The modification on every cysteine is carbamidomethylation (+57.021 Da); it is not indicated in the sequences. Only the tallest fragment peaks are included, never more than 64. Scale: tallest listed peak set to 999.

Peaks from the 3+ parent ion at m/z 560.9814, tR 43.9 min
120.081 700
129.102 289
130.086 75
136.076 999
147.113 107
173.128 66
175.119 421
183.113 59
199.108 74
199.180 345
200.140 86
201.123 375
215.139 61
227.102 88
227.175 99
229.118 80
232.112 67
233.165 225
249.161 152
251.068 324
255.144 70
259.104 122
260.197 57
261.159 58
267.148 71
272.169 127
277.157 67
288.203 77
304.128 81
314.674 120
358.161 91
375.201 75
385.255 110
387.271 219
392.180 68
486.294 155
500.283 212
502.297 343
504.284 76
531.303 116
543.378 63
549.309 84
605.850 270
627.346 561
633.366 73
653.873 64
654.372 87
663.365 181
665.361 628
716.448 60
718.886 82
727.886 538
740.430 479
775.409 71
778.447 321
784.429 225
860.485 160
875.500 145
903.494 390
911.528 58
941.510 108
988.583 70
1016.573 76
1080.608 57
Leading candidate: RLLEDLYLYDVLR, high
Intensity explained: 53%
Bonds covered: 8 of 12
Neutral mass: 1679.922 Da
Order not fixed by the main ion series: R1-D5
Assigned peaks:
Y immonium: 136.076
y1: 175.119
internal LL-28: 199.180
internal DL-28: 201.123
internal LL: 227.175
internal DL: 229.118
internal LY-28: 249.161
internal LY: 277.157
y2: 288.203
internal LED: 358.161
y3: 387.271
internal DLY: 392.180
b8-17^2+: 500.283
y4: 502.297
b5: 627.346
y5: 665.361
b6: 740.430
y6: 778.447
a7: 875.500
b7: 903.494
y7: 941.510
a8: 988.583
b8: 1016.573

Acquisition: The sample material stems from Pocillopora acuta. The sample: material: whole larvae (pool of 10); time: planula larva. Proteins were digested with trypsin. Measured on Q Exactive HF (HCD).